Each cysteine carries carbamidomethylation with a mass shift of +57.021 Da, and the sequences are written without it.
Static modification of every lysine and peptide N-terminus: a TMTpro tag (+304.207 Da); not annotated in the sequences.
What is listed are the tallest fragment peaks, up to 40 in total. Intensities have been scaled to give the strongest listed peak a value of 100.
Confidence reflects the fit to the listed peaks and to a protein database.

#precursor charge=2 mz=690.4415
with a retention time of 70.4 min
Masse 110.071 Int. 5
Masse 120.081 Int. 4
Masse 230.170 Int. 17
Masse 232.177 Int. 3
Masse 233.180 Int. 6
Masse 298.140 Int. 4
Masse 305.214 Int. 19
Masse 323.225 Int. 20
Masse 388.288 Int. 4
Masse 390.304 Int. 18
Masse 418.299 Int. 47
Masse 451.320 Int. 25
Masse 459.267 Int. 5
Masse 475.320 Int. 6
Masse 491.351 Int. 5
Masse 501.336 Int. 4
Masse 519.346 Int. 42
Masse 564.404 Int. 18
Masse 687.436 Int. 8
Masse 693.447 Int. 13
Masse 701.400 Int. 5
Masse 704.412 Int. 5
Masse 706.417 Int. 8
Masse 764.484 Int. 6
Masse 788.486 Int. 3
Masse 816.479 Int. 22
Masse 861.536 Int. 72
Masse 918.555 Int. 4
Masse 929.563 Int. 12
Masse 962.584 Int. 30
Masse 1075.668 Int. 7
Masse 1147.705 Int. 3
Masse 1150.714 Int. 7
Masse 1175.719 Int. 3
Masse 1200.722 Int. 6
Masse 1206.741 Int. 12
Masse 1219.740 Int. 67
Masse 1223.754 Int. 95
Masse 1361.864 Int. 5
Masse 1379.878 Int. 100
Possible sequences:
1. LTPAELK 99%
Mods: only the fixed ones; Formula: C51[13C]14H112N10[15N]4O17; Calculated mass: 1378.8681 Da; Bonds covered: 6 of 6; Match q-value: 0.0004; Neutral mass: 1378.868 Da; Stretches of unproven order: none
Labelled peaks: 451.320 (y1), 564.404 (y2), 693.447 (y3), 764.484 (y4), 861.536 (y5), 962.584 (y6), 418.299 (b1), 519.346 (b2), 687.436 (b4), 816.479 (b5), 929.563 (b6), 501.336 (b2-H2O), 390.304 (a1), 491.351 (a2), 788.486 (a5), 1379.878 (parent), 298.140 (internal PAE), 305.214 (cleaved tag)

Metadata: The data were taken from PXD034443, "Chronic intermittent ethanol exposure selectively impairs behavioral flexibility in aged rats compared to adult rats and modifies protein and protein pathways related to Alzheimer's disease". This one is from Rattus norvegicus. Sample details: material: hippocampus; time: young adult (8 weeks old at start); tmt mix: ethanol gavage and water gavage rats; fraction: 9. The digesting enzyme was trypsin. The measurements were made on Q Exactive HF.